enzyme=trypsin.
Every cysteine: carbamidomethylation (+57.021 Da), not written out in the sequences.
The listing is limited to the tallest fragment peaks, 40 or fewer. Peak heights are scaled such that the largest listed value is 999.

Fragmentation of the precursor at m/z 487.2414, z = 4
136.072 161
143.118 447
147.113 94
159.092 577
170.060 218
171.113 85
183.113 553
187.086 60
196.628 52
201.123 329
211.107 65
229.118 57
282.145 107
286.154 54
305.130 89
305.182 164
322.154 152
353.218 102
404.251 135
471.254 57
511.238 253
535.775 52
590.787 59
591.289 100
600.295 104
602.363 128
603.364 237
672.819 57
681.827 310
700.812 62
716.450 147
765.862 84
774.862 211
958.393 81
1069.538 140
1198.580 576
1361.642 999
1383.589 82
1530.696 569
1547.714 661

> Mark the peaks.
y1 147.113, y3 305.182, y4 404.251, y9 1069.538, y10 1198.580, y11 1361.642, y12 1547.714, b2 229.118, y10-H2O^2 590.787, y11-NH3^2 672.819, y12-NH3 1530.696, b2-H2O 211.107, b3-H2O 282.145, a2 201.123, VA-CO internal 143.118, VA internal 171.113, VW internal 286.154, imm(W) 159.092

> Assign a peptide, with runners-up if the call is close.
#1 EVAVWYEENRHEVGTK	high